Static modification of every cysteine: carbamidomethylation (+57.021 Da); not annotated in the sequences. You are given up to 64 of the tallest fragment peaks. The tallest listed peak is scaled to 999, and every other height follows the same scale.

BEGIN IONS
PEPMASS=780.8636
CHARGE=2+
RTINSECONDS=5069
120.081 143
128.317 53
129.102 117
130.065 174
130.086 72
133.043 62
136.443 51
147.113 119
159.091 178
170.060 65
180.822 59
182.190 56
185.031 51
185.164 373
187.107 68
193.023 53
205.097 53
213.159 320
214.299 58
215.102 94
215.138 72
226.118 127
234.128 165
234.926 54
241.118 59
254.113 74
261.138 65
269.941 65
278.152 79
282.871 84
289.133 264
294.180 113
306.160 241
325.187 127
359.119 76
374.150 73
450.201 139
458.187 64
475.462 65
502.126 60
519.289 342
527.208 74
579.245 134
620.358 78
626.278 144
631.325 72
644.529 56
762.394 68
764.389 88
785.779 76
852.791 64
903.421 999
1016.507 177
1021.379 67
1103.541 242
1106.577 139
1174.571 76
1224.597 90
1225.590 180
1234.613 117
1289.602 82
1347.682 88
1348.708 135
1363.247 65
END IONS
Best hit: GDVDASLPNIEGDMK
Confidence in the match: 0.99
Molecular formula: C64H105N17O26S
Theoretical neutral mass: 1559.7137 Da
Backbone bonds with an ion: 9 of 14
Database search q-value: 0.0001
Taxon: Sparus aurata
Labelled peaks: 129.102 -> y(1)-H2O | 130.086 -> y(1)-NH3 | 147.113 -> y(1) | 254.113 -> b(3)-H2O | 278.152 -> y(2) | 325.187 -> int. LPN | 450.201 -> y(4) | 458.187 -> b(5) | 527.208 -> b(6)-H2O | 579.245 -> y(5) | 626.278 -> int. PNIEGD | 903.421 -> y(8) | 1016.507 -> y(9) | 1103.541 -> y(10) | 1174.571 -> y(11) | 1289.602 -> y(12)

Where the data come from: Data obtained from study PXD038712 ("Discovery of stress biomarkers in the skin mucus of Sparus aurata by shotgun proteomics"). The sample originates from Sparus aurata. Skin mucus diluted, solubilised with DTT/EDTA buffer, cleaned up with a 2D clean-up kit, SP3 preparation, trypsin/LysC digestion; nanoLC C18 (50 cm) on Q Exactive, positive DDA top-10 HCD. The sample: material: skin mucus; treatment: hypoxia. The enzyme used for digestion was trypsin. Mass spectrometer: Q Exactive.